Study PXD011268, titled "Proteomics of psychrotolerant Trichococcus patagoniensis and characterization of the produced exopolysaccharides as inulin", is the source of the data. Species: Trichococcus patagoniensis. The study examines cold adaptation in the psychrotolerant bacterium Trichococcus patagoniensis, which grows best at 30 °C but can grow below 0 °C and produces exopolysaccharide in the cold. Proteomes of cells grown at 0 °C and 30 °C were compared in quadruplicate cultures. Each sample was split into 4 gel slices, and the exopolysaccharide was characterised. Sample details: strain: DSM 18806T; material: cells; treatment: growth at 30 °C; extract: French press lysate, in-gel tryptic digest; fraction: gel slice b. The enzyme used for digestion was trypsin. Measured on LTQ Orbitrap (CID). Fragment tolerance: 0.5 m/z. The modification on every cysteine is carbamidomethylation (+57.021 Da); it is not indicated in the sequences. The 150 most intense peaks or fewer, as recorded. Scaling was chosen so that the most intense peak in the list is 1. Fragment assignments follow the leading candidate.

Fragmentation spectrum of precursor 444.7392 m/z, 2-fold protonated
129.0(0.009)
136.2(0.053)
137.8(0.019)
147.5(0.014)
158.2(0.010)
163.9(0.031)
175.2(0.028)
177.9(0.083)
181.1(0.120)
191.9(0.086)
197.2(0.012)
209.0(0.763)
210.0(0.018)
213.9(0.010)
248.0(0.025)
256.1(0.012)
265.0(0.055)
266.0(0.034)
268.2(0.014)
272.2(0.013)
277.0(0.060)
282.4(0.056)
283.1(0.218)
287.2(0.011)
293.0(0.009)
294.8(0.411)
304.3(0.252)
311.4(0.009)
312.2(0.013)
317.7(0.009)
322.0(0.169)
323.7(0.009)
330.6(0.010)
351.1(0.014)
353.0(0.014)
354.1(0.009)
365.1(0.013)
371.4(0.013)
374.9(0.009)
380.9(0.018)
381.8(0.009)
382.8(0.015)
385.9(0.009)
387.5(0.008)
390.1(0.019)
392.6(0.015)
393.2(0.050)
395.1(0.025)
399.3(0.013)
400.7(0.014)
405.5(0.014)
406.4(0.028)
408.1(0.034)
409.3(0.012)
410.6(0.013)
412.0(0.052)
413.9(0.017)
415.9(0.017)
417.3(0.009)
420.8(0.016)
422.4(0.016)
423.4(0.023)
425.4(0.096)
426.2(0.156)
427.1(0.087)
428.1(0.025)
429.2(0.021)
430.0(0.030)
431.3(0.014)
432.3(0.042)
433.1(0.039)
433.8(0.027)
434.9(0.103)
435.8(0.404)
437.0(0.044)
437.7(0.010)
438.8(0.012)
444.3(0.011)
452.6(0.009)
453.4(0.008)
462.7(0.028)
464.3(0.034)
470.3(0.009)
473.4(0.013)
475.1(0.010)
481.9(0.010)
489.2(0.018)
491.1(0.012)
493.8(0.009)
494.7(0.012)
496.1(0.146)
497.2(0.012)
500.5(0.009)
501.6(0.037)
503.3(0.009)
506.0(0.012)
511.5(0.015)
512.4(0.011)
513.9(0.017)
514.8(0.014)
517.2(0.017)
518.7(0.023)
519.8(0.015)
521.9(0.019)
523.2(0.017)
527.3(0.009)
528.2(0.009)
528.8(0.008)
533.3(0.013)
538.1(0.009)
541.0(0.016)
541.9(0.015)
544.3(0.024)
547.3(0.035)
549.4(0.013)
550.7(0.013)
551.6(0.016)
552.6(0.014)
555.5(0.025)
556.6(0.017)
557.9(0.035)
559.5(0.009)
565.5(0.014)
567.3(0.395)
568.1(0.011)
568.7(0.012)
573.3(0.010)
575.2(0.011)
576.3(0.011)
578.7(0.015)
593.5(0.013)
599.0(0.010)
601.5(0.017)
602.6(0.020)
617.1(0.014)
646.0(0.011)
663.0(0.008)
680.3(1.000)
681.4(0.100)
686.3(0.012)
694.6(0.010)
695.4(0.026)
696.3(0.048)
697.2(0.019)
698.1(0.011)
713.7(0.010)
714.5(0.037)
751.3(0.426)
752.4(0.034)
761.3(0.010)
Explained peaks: 136.2 [Y immonium], 175.2 [y1], 181.1 [a2], 209.0 [b2], 304.3 [b3-H2O], 322.0 [b3], 393.2 [b4], 408.1 [y3-NH3], 409.3 [y3-NH3 isotope], 425.4 [y3], 435.8 [parent-H2O^2+], 464.3 [b5], 496.1 [y4], 497.2 [y4 isotope], 567.3 [y5], 680.3 [y6], 681.4 [y6 isotope], 696.3 [b7-H2O], 697.2 [b7-H2O isotope], 714.5 [b7], 751.3 [y7], 752.4 [y7 isotope]
Proposed peptide: HALAASYR, almost certain, 99%
Modifications: none
Formula: C39H61N13O11
Precursor error: +2.8 ppm
Bond coverage: 6 of 7
Protein: L-lactate dehydrogenase (C8U37_101210, A0A2T5IRB7)
Protein positions: 50-57
Taxon: Trichococcus patagoniensis
Measured neutral mass: 887.464 Da